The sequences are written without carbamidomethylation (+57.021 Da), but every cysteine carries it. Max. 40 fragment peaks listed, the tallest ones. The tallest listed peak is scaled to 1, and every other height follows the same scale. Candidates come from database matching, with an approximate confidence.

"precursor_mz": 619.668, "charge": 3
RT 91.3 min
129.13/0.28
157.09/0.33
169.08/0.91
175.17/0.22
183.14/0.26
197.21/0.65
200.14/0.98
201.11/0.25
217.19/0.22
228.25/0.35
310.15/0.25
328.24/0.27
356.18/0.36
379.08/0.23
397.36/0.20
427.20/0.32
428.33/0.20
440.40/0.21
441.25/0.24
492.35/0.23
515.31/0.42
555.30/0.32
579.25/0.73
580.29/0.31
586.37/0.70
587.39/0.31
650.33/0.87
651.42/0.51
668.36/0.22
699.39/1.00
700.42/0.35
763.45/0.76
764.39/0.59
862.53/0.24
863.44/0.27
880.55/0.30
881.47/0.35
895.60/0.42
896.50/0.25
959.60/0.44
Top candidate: NLQAQITEPVLASLM[+15.9949]GR (prob. 0.99)
Mods: oxidation on M15
Elemental formula: C79H137N23O26S
Intensity explained: 46%
Bond coverage: 13 of 16
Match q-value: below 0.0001
Species: Mycolicibacterium smegmatis
Observed mass: 1855.982 Da
Residues the ladder does not order: N1-L2, T7-E8, M15-G16
Ion assignments:
ion	m/z
y1	175.17
y3	379.08
y4	492.35
y5	579.25
y6	650.33
y7	763.45
y8	862.53
y9	959.60
b2	228.25
b3	356.18
b4	427.20
b5	555.30
b6	668.36
y1-18	157.09
a2	200.14
a3	328.24
y16-17^2 or y16-18^2	863.44
y5 isotope	580.29

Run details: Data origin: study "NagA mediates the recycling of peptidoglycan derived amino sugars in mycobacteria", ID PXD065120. The sample derives from Mycolicibacterium smegmatis. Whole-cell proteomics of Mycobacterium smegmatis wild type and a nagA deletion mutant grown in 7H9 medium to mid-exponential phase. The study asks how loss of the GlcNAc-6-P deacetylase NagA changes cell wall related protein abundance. The sample: material: whole cells; medium: Middlebrook 7H9; time: mid-exponential phase (OD600 0.8); genotype: wild type. The proteins underwent trypsin digestion. The mass spectrometer was Orbitrap Fusion. Expect fragment mass errors of up to 0.5 m/z.